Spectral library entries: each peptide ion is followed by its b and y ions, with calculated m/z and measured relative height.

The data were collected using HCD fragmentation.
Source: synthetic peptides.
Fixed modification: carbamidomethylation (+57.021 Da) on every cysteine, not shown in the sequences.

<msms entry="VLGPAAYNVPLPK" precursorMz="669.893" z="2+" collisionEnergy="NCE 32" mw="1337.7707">
<masses>147.1128 213.1598 244.1656 270.1812 357.2496 367.2340 415.7422 438.2711 451.2607 454.3024 486.7793 509.3082 535.3057 553.3708 563.8164 620.3585 667.4138 672.3715 786.4145 830.4771 885.4828 901.5142 972.5513 982.5356 1069.6040 1095.6198 1126.6255 1239.7096</masses>
<heights>6 36 100 12 5 1 1 2 1 97 1 4 64 15 20 3 27 1 3 50 2 42 27 1 12 1 44 2</heights>
<ion>"y1" "b2" "y2" "b3" "y3" "b4" "y7^2+" "b5" "y8^2+" "y4" "y9^2+" "b6" "y10^2+" "y5" "y11^2+" "y12^2+" "y6" "b7" "b8" "y7" "b9" "y8" "y9" "b10" "y10" "b11" "y11" "y12"</ion>
</msms>

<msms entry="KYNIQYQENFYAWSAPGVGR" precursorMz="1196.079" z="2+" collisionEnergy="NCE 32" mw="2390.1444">
<masses>175.1190 232.1404 292.1656 406.2085 485.2831 519.2925 556.3202 643.3522 810.4145 829.4315 900.4686 938.4730 1063.5320 1067.5156 1181.5586 1210.6003 1324.6433 1328.6270 1453.6859 1491.6903 1581.7445 1744.8077</masses>
<heights>5 17 2 10 100 12 30 42 12 39 33 3 26 8 5 14 18 3 13 2 11 8</heights>
<ion>"y1" "y2" "b2" "b3" "y5" "b4" "y6" "y7" "b6" "y8" "y9" "b7" "y10" "b8" "b9" "y11" "y12" "b10" "y13" "b11" "y14" "y15"</ion>
</msms>

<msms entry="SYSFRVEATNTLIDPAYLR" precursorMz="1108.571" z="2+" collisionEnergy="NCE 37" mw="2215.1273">
<masses>175.1190 251.1026 288.2030 338.1347 619.3562 628.7990 641.3042 869.4152 1155.5430 1175.6418 1256.5906 1276.6896 1347.7267 1369.6747 1482.7587 1597.7856</masses>
<heights>13 4 3 2 100 2 5 2 2 2 1 2 3 2 4 26</heights>
<ion>"y1" "b2" "y2" "b3" "y5" "b11^2+" "b5" "b7" "b10" "y10" "b11" "y11" "y12" "b12" "b13" "b14"</ion>
</msms>

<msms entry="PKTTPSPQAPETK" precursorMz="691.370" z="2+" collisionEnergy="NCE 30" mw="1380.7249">
<masses>147.1128 226.1550 248.1605 327.2027 428.2504 474.2558 477.7482 545.2930 642.8433 770.4043 908.4836 954.4891 1055.5367 1134.5790 1156.5845</masses>
<heights>6 62 22 21 21 45 4 13 31 24 21 100 28 13 75</heights>
<ion>"y1" "b2" "y2" "b3" "b4" "y4" "y9^2+" "y5" "y12^2+" "y7" "b9" "y9" "y10" "b11" "y11"</ion>
</msms>

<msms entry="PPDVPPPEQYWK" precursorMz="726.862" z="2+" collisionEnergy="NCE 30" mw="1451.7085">
<masses>147.1128 195.1128 310.1397 333.1921 409.2082 474.2347 496.2554 506.2609 522.7611 572.2953 603.3137 624.3140 678.3351 753.3566 829.4091 850.4094 947.4622 957.4677 1044.5149 1120.5310 1143.5834 1258.6102 1306.6102 1355.6631</masses>
<heights>7 3 35 14 39 5 5 6 23 1 2 4 6 1 8 10 31 13 100 13 6 4 2 6</heights>
<ion>"y1" "b2" "b3" "y2" "b4" "y7^2+" "y3" "b5" "y8^2+" "y9^2+" "b6" "y4" "y11^2+" "y5" "b8" "y6" "y7" "b9" "y8" "b10" "y9" "y10" "b11" "y11"</ion>
</msms>